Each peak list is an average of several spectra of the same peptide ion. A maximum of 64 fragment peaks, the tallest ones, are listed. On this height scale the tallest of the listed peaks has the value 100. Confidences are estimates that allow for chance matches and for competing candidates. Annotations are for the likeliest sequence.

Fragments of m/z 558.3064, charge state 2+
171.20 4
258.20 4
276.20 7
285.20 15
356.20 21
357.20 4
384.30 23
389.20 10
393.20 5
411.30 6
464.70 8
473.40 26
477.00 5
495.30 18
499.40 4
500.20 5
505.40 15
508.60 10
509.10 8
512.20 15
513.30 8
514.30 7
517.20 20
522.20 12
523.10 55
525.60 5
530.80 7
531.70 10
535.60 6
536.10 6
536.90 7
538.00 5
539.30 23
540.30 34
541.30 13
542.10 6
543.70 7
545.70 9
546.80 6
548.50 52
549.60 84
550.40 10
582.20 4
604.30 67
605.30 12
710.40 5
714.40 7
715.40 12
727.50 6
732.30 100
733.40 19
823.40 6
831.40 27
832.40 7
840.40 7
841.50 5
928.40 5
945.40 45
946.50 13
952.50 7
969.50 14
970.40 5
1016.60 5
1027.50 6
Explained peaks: 276.20: y2+ +EK, 389.20: y3+ +L, 517.20: y4+ +Q, 604.30: y5+ +S, 732.30: y6+ +Q, 831.40: y7+ +V, 945.40: y8+ +N, 473.40: y8++, 1016.60: y9+ +A, 171.20: b2+ +VA, 285.20: b3+ +N, 384.30: b4+ +V, 512.20: b5+ +Q, 840.40: b8+ +SQL, 969.50: b9+ +E, 714.40: y6-H2O+, 715.40: y6-NH3+, 928.40: y8-NH3+, 495.30: b5-NH3+, 582.20: b6-NH3+, 710.40: b7-NH3+, 823.40: b8-NH3+, 952.50: b9-NH3+, 356.20: a4+, 549.60: precursor-H2O++, 605.30: y5+ 13C, 733.40: y6+ 13C, 832.40: y7+ 13C, 841.50: b8+ 13C, 946.50: y8+ 13C, 970.40: b9+ 13C
Top candidate: VANVQSQLEK
How sure: firm
Formula: C47H82N14O17; Intensity explained: 62%; Backbone bonds with an ion: 9 of 9; Organism: Schizosaccharomyces pombe; Residues the ladder does not order: none

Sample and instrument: Sampled organism(s): Schizosaccharomyces pombe. Frag. method: CID. MS2 resolution: low (0.5 m/z tolerance).